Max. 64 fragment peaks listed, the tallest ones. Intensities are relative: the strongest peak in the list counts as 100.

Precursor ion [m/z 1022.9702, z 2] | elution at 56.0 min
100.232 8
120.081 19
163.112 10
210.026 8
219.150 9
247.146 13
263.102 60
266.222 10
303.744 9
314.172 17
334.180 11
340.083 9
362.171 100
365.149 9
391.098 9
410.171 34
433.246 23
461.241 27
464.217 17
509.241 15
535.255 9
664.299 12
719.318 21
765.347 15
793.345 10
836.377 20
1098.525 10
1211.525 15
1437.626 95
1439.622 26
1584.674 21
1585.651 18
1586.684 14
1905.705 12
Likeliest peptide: FDVVFPENNFATEEQMK
Est. probability: 99%
Could also be: nothing close
Modifications: none
Chemical formula: C92H133N21O30S
Monoisotopic mass: 2043.9248 Da
Precursor mass error: +0.5 ppm
Bonds covered: 9 of 16
Neutral mass: 2043.926 Da
Order not shown by the fragments: F1-D2, P6-E7, N8-F10, E14-K17
What each peak is: b3+ = 362.17, y12+ = 1437.63, b2+ = 263.10, b4+ = 461.24, a4+ = 433.25, y13+ = 1584.67, y12++ = 719.32, y7+ = 836.38, imm. F = 120.08, int DVV = 314.17, y10+ = 1211.53, y6+ = 765.35, int VF = 247.15, y5+ = 664.30, a3+ = 334.18, y4+ = 535.26, int VF-CO = 219.15

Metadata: Proteolytic enzyme: trypsin. Spectra from Q Exactive, fragmentation method HCD.